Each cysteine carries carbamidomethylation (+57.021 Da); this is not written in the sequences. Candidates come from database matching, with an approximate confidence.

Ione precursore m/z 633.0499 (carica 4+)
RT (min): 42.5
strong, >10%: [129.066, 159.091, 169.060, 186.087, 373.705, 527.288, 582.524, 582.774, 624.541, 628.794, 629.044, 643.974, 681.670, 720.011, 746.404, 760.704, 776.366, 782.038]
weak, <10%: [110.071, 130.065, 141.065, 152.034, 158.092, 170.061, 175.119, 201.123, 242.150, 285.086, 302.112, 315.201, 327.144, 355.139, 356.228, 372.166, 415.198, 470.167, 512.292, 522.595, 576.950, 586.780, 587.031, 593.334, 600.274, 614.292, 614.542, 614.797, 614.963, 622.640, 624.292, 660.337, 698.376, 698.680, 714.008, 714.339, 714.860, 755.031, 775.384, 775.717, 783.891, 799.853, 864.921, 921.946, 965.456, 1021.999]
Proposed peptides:
1. GQWDLSNYHLM(+15.99)DLGHPHHSIR | 0.99
Modifications: oxidation on M11 | Molecular formula: C111H161N35O32S | Calculated mass: 2528.1768 Da | Cleavages seen: 12 of 20 | Protein: C-Jun-amino-terminal kinase-interacting protein 3 (MAPK8IP3, Q9UPT6) | Protein's organism: Homo sapiens | Observed mass: 2528.170 Da | Order taken from the database: G1-Q2, L10-D12, L13-H15, P16-H17, H18-I20
Peak identities: immonium H (110.071), a2 (158.092), immonium W (159.091), b2-17 (169.060), y1 (175.119), b2 (186.087), internal-LS (201.123), internal-WD (302.112), b3-17 (355.139), b3 (372.166), y6^2 (373.705), internal-WDL (415.198), b4-17 (470.167), y4 (512.292), y13^3 (522.595), y9^2 (527.288), y14^3 (576.950), y19^4 (586.780), y19^4 isotope (587.031), b5 (600.274), y15^3 (614.963), p-17^4 (628.794), p-17^4 isotope (629.044), y16^3 (643.974), y17^3 (681.670), y12^2 (714.860), y18^3 (720.011), y6 (746.404), y19^3 (782.038), y14^2 (864.921), y15^2 (921.946), y16^2 (965.456), y17^2 (1021.999)

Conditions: Sample origin: Homo sapiens. These are HCD spectra.